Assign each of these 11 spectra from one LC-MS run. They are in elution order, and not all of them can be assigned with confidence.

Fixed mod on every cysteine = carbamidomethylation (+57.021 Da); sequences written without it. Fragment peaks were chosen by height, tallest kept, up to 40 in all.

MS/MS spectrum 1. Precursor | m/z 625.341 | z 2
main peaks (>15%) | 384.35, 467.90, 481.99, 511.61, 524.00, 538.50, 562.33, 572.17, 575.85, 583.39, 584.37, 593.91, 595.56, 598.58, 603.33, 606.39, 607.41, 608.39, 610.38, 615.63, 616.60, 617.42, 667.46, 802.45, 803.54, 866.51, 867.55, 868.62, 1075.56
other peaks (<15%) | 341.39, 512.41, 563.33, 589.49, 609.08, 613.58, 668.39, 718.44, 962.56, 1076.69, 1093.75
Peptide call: VQRPGEASHLR
Estimated confidence: almost certain, 99%
Chemical formula: C52H88N20O16
Cleavages seen: 6 of 10
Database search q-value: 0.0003
Fragment ions: 866.51 (y8), 616.60 (parent-H2O^2+), 583.39 (y5), 867.55 (y8 isotope), 667.46 (b6), 1075.56 (b10), 384.35 (b3), 538.50 (b5 or b10^2+), 584.37 (y5 isotope), 481.99 (b9^2+), 575.85 (y10^2+), 668.39 (b6 isotope), 1076.69 (b10 isotope), 512.41 (y4), 962.56 (b9)

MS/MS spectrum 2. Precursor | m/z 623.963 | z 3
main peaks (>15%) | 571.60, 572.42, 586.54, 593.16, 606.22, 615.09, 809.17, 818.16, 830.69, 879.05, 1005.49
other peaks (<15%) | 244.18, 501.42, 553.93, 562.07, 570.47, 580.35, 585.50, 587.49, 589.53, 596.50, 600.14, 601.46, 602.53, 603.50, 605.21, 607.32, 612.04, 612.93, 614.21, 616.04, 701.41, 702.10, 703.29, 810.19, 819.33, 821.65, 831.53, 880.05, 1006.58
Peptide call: LPEEPSSEDEQQPEKK
Estimated confidence: highly likely, 90%
Chemical formula: C78H124N20O33
Cleavages seen: 3 of 15
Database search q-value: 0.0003
Fragment ions: 586.54 (y15^3+), 879.05 (y15^2+), 830.69 (y14^2+), 701.41 (y12^2+)

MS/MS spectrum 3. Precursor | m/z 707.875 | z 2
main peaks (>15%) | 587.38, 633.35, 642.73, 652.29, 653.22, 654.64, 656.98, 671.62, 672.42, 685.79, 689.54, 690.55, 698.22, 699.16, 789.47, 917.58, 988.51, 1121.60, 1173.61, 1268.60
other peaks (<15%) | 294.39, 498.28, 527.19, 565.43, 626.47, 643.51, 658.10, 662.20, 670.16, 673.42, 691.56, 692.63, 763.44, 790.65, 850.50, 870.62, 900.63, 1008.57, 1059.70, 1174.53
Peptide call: LQNAAQHSGTLFK
Estimated confidence: almost certain, 99%
Chemical formula: C62H99N19O19
Cleavages seen: 10 of 12
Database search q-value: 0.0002
Fragment ions: 699.16 (parent-H2O^2+), 587.38 (y11^2+), 988.51 (y9), 789.47 (y7), 1173.61 (y11), 652.29 (y6), 917.58 (y8), 1121.60 (b11), 653.22 (y6 isotope), 1268.60 (b12), 565.43 (y5), 1059.70 (y10), 763.44 (b7), 626.47 (b6), 1174.53 (y11 isotope), 1008.57 (b10), 790.65 (y7 isotope), 850.50 (b8), 294.39 (y2), 498.28 (b5)

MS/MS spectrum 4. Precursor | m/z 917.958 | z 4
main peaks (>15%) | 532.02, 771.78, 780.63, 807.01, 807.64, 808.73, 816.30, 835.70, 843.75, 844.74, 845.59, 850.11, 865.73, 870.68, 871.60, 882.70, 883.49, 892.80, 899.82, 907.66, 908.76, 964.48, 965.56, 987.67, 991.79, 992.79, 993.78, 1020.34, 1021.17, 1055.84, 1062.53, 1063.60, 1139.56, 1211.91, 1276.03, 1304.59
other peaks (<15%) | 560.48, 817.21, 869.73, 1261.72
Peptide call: HGAPSAPGALQPLTSSSAGPAQPGNVAGAGPGPTEGFTEK
Estimated confidence: highly likely, 90%
Chemical formula: C158H246N46O55
Cleavages seen: 9 of 39
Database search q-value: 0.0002
Fragment ions: 1020.34 (y22^2+), 844.74 (b19^2+), 992.79 (b22^2+), 816.30 (b18^2+), 1055.84 (y23^2+), 991.79 (y21^2+), 1062.53 (y10), 843.75 (y18^2+), 907.66 (y19^2+), 780.63 (b17^2+), 987.67 (b11), 1304.59 (b30^2+), 1063.60 (y10 isotope), 532.02 (y10^2+), 1276.03 (b29^2+), 1211.91 (b27^2+), 560.48 (y11^2+)

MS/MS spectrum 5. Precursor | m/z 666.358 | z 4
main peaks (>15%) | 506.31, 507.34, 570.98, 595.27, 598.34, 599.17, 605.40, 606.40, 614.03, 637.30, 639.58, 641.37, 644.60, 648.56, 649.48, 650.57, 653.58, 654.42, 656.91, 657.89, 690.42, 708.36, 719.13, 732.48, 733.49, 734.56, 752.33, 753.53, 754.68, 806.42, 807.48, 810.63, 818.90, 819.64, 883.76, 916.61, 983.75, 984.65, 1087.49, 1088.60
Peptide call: LKENLVSLEEALQNKDNEFTSIK
Estimated confidence: highly likely, 90%
Chemical formula: C116H192N30O41
Cleavages seen: 7 of 22
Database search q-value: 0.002
Fragment ions: 983.75 (y17^2+), 719.13 (y12^2+), 598.34 (b5), 754.68 (y13^2+), 818.90 (y14^2+), 883.76 (y15^2+), 595.27 (y5), 614.03 (b11^2+)

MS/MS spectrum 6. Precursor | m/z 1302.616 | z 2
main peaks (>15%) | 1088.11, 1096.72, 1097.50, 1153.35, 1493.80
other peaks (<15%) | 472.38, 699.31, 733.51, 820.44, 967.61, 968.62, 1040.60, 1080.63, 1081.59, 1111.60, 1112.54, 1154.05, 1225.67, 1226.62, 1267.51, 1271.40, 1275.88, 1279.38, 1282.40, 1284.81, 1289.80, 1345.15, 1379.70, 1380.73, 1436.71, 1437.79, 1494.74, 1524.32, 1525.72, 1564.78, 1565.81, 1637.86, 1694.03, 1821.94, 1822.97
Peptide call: EGLLPASDQEAGGPSDIFSSSSPLDK
Estimated confidence: almost certain, 99%
Chemical formula: C111H174N28O44
Cleavages seen: 13 of 25
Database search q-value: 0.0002
Fragment ions: 1096.72 (y22^2+), 1493.80 (y15), 1153.35 (y23^2+), 1564.78 (y16), 1494.74 (y15 isotope), 1565.81 (y16 isotope), 820.44 (y8), 1379.70 (y13), 1080.63 (y10), 967.61 (y9), 1436.71 (y14), 1380.73 (y13 isotope), 1437.79 (y14 isotope), 1040.60 (b10), 733.51 (y7), 968.62 (y9 isotope), 1637.86 (b17), 1225.67 (b13), 1821.94 (y18), 1111.60 (b11), 472.38 (y4), 1694.03 (y17), 1822.97 (y18 isotope), 1226.62 (b13 isotope), 1081.59 (y10 isotope), 1112.54 (b11 isotope)

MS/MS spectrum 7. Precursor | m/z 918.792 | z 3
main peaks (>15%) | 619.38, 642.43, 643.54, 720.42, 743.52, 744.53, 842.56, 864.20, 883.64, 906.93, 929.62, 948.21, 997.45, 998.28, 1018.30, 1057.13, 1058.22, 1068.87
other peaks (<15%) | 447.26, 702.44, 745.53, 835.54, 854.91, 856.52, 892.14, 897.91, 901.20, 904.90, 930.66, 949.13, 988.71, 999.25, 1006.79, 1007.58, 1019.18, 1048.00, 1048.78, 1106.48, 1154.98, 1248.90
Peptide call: EFAVTATPEQYSLCEVSVTPEGVIK
Estimated confidence: highly likely, 90%
Chemical formula: C122H192N28O42S
Cleavages seen: 8 of 24
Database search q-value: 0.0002
Fragment ions: 743.52 (y7), 642.43 (y6), 1057.13 (b19^2+), 744.53 (y7 isotope), 1018.30 (y18^2+), 842.56 (y8), 948.21 (b17-H2O^2+), 643.54 (y6 isotope), 929.62 (y9), 1068.87 (y19^2+), 720.42 (b7), 864.20 (b15^2+), 619.38 (b6), 1154.98 (y21^2+), 930.66 (y9 isotope), 702.44 (b7-H2O), 854.91 (b15-H2O^2+), 447.26 (b4), 1006.79 (b18^2+)

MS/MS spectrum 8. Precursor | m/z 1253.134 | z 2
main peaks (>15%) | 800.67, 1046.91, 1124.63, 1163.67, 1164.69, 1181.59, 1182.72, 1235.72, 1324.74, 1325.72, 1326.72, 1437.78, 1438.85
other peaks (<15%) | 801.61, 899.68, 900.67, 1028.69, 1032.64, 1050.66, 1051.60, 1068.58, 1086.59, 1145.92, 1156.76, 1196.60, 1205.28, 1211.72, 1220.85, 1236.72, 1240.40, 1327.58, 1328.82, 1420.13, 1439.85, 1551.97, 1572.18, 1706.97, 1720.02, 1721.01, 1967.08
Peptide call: EEGVGGSGGGPALLPAEGAVFLTTYR
Estimated confidence: about even, 60%
Fragment ions: 1324.74 (y12), 1325.72 (y12 isotope), 1438.85 (y13 isotope), 1437.78 (y13), 1181.59 (b14), 1163.67 (b14-H2O), 1182.72 (b14 isotope), 1068.58 (b13), 1050.66 (b13-H2O), 899.68 (y7), 1156.76 (y10), 1086.59 (y23-H2O^2+)

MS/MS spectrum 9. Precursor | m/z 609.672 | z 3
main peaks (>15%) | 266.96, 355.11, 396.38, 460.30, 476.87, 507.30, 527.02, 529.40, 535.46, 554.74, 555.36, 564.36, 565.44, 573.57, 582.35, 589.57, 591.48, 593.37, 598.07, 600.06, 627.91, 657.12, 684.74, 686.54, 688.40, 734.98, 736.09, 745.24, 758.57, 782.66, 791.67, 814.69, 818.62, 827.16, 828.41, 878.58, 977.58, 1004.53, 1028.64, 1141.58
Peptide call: INSENAEALAQLLTLAR
Estimated confidence: highly likely, 90%
Chemical formula: C78H135N23O27
Cleavages seen: 9 of 16
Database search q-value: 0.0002
Fragment ions: 627.91 (b12^2+), 573.57 (y5), 684.74 (b13^2+), 600.06 (y11^2+), 507.30 (b10^2+), 734.98 (b14^2+), 782.66 (b15-H2O^2+), 460.30 (y4), 1141.58 (b11), 827.16 (b16^2+), 791.67 (b15^2+), 814.69 (y7), 555.36 (y5-H2O), 758.57 (b7), 686.54 (y6), 535.46 (y10^2+)

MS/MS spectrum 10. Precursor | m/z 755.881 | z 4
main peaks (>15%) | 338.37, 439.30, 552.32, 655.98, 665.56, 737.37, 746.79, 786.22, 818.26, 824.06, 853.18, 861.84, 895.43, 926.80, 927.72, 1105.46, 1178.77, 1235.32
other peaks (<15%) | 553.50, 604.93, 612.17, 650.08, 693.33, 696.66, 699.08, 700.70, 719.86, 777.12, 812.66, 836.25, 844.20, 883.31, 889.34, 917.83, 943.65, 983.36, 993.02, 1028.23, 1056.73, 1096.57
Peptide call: LTM(+15.99)HLVEEHSVVDPTFIEDFLLTYR
Estimated confidence: almost certain, 99%
Chemical formula: C138H210N32O42S
Cleavages seen: 10 of 24
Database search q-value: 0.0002
Fragment ions: 895.43 (b23^3+), 926.80 (b16^2+), 824.06 (b21^3+), 861.84 (b22^3+), 552.32 (y4), 737.37 (b19^3+), 1105.46 (b19^2+), 1178.77 (b20^2+), 786.22 (b20^3+), 439.30 (y3), 655.98 (b17^3+), 665.56 (y5), 1235.32 (b21^2+), 853.18 (b15^2+), 338.37 (y2), 699.08 (b18^3+), 983.36 (b17^2+), 917.83 (b16-H2O^2+), 844.20 (b15-H2O^2+), 812.66 (y6), 1056.73 (y8), 696.66 (b12^2+), 553.50 (y4 isotope)

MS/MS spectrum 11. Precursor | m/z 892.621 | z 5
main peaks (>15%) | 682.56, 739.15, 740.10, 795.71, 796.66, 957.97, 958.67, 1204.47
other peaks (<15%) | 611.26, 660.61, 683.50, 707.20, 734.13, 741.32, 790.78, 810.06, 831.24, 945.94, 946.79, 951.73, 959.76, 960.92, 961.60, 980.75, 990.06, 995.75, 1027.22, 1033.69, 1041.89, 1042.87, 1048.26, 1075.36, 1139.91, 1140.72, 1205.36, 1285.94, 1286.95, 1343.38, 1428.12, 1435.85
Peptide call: AAEQAHLWAELVFLYDKYEEYDNAIITM(+15.99)M(+15.99)NHPTDAWK
Estimated confidence: highly likely, 90%
Chemical formula: C203H292N48O62S2
Cleavages seen: 10 of 36
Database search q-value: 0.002
Fragment ions: 795.71 (y13^2+), 739.15 (y12^2+), 1204.47 (b20^2+), 682.56 (y11^2+), 1075.36 (b18^2+), 1139.91 (b19^2+), 734.13 (b13^2+), 1027.22 (y17^2+ or b26-H2O^3+), 831.24 (y14^2+), 1285.94 (b21^2+), 1435.85 (b24^2+), 1343.38 (b22^2+)

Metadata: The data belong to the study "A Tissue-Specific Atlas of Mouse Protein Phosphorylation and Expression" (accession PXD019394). Taxon: Mus musculus. Protein cleavage by trypsin. The peptide ions were fragmented by CID; the mass spectrometer was LTQ Orbitrap. Expect fragment mass errors of up to 0.5 m/z.